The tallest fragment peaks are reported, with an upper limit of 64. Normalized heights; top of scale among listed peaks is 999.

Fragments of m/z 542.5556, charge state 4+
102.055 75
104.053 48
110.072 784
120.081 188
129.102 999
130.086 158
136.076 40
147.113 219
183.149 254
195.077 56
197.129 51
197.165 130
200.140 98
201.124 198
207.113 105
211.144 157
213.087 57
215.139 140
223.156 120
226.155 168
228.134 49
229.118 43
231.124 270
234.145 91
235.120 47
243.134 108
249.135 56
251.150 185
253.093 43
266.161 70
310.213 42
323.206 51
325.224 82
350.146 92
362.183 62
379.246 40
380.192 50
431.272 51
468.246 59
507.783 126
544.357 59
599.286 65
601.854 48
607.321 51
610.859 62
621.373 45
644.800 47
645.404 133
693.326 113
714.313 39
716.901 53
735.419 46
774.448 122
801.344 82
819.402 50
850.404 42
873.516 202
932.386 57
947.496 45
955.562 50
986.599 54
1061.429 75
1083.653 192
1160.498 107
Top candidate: KHLEINPDHPIVETLRQK
Chance of being right: 99%
Mods: none | Molecular formula: C96H159N29O28 | Monoisotopic mass: 2166.1909 Da | Intensity explained: 51% | Cleavages seen: 13 of 17 | Protein match: Heat shock protein HSP 90-beta (Hsp90ab1, P11499) | Organism: Mus musculus | Neutral mass: 2166.193 Da
Peaks accounted for:
102.055	immonium E
110.072	immonium H
129.102	y(1)-18
130.086	y(1)-17
147.113	y(1)
249.135	b(2)-17
266.161	b(2)
310.213	PIV internal
323.206	y(5)^2+
350.146	PDH internal
362.183	HLE-18 internal
379.246	b(3)
380.192	HLE internal
431.272	y(3)
544.357	y(4)
601.854	y(10)-18^2+
610.859	y(10)^2+
621.373	b(5)
645.404	y(5)
716.901	y(12)^2+
735.419	b(6)
774.448	y(6)
873.516	y(7)
947.496	b(8)
986.599	y(8)
1083.653	y(9)

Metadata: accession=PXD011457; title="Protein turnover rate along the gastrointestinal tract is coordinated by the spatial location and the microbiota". The sample was sourced from Mus musculus. The study measures protein turnover and expression of intestinal epithelial cell proteins in mice by in vivo stable isotope labelling over time. Five intestinal segments are compared, and germ-free mice are compared with conventionally raised mice. Conditions of this sample: fraction: SAX fraction pH 11. Enzyme used for proteolysis: trypsin. The fragments were produced by HCD.